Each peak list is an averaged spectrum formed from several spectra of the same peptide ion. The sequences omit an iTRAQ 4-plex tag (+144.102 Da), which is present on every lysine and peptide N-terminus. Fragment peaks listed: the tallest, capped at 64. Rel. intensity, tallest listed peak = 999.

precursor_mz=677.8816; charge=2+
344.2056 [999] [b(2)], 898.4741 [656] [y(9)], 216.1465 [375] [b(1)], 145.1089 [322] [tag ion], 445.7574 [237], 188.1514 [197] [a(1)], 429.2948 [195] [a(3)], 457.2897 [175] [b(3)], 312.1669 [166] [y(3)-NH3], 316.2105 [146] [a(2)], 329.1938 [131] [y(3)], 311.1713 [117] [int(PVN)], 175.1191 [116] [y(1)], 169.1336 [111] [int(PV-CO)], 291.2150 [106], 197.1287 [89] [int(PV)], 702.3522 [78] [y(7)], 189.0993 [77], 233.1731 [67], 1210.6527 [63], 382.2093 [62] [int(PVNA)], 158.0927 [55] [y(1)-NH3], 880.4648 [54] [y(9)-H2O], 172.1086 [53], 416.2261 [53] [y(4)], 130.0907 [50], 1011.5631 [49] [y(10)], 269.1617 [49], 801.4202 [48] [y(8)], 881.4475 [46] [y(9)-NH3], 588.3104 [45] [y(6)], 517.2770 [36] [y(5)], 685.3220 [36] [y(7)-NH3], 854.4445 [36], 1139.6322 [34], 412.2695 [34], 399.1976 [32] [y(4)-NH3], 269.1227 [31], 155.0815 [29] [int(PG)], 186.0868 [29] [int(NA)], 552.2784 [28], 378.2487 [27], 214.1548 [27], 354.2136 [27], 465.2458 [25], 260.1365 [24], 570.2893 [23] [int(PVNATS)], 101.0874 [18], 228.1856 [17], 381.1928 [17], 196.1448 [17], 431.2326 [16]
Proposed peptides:
1. AQIPVNATSPGR	99%
Modified residues: only the fixed ones; Chemical formula: C55[13C]3H99N18[15N]O18; Monoisotopic mass: 1353.7486 Da; Taxon: Arabidopsis thaliana; Residues the ladder does not order: P10-G11

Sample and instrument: The biological source of the sample is Arabidopsis thaliana. Fragment ions were generated by HCD.